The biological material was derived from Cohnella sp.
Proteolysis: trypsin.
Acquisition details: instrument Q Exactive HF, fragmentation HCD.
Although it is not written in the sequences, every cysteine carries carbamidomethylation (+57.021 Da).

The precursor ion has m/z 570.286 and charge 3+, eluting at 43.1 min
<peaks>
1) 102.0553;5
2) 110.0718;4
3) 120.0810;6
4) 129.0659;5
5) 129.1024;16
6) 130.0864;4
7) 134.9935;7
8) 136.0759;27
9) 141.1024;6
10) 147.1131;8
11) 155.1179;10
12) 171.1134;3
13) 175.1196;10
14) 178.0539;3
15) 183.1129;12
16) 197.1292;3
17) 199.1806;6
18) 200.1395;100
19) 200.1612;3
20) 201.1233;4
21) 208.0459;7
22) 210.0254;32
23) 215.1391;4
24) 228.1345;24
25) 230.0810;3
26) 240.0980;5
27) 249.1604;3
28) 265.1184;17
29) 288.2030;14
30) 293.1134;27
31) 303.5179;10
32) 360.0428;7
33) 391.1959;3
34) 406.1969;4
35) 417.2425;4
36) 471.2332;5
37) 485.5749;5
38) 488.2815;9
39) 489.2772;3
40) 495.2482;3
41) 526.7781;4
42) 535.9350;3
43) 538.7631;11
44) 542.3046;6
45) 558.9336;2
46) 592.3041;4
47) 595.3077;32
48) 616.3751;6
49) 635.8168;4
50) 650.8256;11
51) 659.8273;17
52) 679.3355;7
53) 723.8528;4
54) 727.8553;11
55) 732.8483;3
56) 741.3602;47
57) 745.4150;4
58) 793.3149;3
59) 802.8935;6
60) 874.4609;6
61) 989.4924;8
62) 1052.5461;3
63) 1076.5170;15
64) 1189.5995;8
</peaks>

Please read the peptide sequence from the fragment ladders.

Precursor record: m/z 570.286 | charge 3+ | neutral mass 1707.836 Da.

With water plus a proton (19.018) as the starting point, the y ladder from the C-terminus reads:
y1 175.1196: +156.1018 = R
y2 288.2030: +113.0834 = L/I
y3 417.2425: +129.0395 = E
y4 488.2815: +71.0390 = A
y5 616.3751: +128.0936 = K
y6 745.4150: +129.0399 = E
y7 874.4609: +129.0459 = E
y8 989.4924: +115.0315 = D
y9 1076.5170: +87.0246 = S
y10 1189.5995: +113.0825 = L/I
Taking the last y ion from MH+ leaves 519.24 = a stretch that the mass alone does not identify

b ions, from the N-terminus, starting at a proton (1.007):
b2 228.1345: +227.1272 = a gap that could be A + R, or L/I + N, or Q + V
b3 391.1959: +163.0614 = Y

From b 391.1959, y 1189.5995 and the neutral mass: 129.06 = E

What the steps support is [227.1272]YELSDEEKAELR; they leave the rest open. Mass does not tell L from I, so L stands for either.

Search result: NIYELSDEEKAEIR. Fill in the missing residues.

227.1272: NI, 227.127 by calculation
The peptide's calculated mass is 1707.832 Da.

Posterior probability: 99%
Peak identities: a2 = 200.1395, y12(2+) = 741.3602, y10(2+) = 595.3077, imm. Y = 136.0759, int(YE) = 293.1134, b2 = 228.1345, y11(2+) = 659.8273, int(YE-CO) = 265.1184, y9 = 1076.5170, y2 = 288.2030, int(LS-H2O) = 183.1129, y11-H2O(2+) = 650.8256, y9(2+) = 538.7631, y1 = 175.1196, y4 = 488.2815, y10 = 1189.5995, y8 = 989.4924, y7 = 874.4609, y5 = 616.3751, imm. E = 102.0553, int(IYE) = 406.1969, y6 = 745.4150, y3 = 417.2425, int(LS) = 201.1233, y8(2+) = 495.2482, y12-NH3(2+) = 732.8483, b3 = 391.1959